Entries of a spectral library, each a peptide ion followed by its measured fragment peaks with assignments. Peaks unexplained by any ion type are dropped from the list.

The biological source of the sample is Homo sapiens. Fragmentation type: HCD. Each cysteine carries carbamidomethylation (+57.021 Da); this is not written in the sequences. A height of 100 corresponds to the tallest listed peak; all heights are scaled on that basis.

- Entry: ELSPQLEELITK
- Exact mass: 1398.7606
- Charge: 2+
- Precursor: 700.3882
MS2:
129.102=9 "y1-H2O"
130.086=3 "y1-NH3"
147.113=11 "y1"
157.097=2 "SP-CO internal"
185.092=3 "SP internal"
198.124=3 "PQ-CO internal"
215.139=51 "a2"
225.123=14 "b2-H2O"
226.118=32 "PQ internal"
230.151=3 "y2-H2O"
243.134=21 "b2"
248.160=27 "y2"
259.092=3 "EE internal"
295.141=3 "SPQ-H2O internal"
312.156=21 "b3-H2O"
313.152=6 "SPQ internal"
330.168=3 "b3"
339.203=9 "PQL internal"
361.245=11 "y3"
372.175=8 "LEE internal"
426.235=4 "LSPQ internal"
468.246=5 "PQLE internal"
474.328=11 "y4"
478.277=9 "y8-H2O^2+"
485.259=6 "LEEL internal"
487.276=2 "y8^2+"
527.296=21 "y9-NH3^2+"
535.808=100 "y9^2+"
537.265=7 "b5-H2O"
570.318=9 "y10-H2O^2+"
579.325=15 "y10^2+"
597.287=10 "PQLEE internal"
603.371=16 "y5"
650.352=5 "b6-H2O"
710.372=13 "PQLEEL internal"
732.412=35 "y6"
797.407=8 "b7"
845.498=54 "y7"
956.535=14 "y8-NH3"
973.552=16 "y8"
1070.613=63 "y9"
1157.644=27 "y10"
END
Certainty: 99%